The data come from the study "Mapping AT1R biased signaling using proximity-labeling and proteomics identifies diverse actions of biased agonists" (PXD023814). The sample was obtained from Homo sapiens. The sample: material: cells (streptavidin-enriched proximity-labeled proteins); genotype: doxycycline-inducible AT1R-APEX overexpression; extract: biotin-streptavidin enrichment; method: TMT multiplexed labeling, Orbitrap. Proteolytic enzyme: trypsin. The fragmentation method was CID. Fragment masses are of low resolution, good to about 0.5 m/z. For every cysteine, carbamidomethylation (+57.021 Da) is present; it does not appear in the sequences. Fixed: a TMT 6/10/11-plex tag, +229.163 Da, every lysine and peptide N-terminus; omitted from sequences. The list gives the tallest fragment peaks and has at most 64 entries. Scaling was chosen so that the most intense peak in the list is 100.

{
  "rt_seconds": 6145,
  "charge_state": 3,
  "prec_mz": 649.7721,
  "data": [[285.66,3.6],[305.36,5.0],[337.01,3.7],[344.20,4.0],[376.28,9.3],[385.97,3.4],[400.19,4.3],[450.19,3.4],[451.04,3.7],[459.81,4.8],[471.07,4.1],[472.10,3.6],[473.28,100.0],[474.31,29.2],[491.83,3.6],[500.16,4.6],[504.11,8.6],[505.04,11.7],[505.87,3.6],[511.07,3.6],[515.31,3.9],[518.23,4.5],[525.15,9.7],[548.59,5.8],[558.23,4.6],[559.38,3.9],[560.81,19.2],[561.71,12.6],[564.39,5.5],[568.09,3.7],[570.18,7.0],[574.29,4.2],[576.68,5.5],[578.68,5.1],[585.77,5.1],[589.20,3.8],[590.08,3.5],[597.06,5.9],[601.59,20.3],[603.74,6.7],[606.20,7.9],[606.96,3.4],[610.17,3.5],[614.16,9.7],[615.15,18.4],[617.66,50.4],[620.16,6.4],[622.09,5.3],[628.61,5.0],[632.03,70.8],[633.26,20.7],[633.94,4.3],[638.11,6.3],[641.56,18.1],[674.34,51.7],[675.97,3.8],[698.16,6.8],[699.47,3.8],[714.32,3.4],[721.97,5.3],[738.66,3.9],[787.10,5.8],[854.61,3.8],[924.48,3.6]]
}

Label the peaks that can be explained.
376.28 = y1 +K | 473.28 = y2 +P | 601.59 = y3 +Q | 504.11 = b7^2+ | 560.81 = b8^2+ +L | 617.66 = b9^2+ +L | 674.34 = b10^2+ +L | 474.31 = y2 M+1

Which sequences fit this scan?
ILEPVLLLLLQPK (0.95)